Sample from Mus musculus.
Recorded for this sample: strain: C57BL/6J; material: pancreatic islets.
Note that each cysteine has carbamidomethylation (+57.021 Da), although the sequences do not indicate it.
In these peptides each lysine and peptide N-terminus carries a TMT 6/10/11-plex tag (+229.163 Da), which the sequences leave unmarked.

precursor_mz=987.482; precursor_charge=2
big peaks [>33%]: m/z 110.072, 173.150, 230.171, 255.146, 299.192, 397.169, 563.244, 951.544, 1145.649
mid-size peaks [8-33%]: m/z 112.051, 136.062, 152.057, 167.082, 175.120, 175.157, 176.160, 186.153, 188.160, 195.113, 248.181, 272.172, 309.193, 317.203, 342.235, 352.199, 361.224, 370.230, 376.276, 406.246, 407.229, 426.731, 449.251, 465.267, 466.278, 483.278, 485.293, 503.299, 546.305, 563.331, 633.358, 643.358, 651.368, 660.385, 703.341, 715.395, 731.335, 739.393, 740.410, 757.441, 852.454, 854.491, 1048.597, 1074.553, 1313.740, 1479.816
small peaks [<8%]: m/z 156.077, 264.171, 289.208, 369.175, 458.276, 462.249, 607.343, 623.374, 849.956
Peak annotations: y1+ +R = 175.12; y2+ +P = 272.17; y4+ +PP = 466.28; y5+ +P = 563.33; y6+ +P = 660.39; y7+ +P = 757.44; y8+ +P = 854.49; y9+ +P = 951.54; y10+ +P = 1048.60; y11+ +P = 1145.65; y13+ +PA = 1313.74; b1+ +S(ph) = 397.17; y2-NH3+ = 255.15; y3-NH3+ = 352.20; y4-NH3+ = 449.25; y5-NH3+ = 546.31; y6-NH3+ = 643.36; y7-NH3+ = 740.41; y15-H3PO4+ = 1479.82; b3-H3PO4+ = 563.24; b5-H3PO4+ = 731.34; a1+ = 369.18; internal PP = 195.11; tag ion = 230.17
Potential peptides:
  S(ph)PS(ph)PAPPPPPPPPPPR (prob. 99%)
Matched intensity: 51%; Cleavages seen: 12 of 15; Stretches of unproven order: P2-S3, P4-A5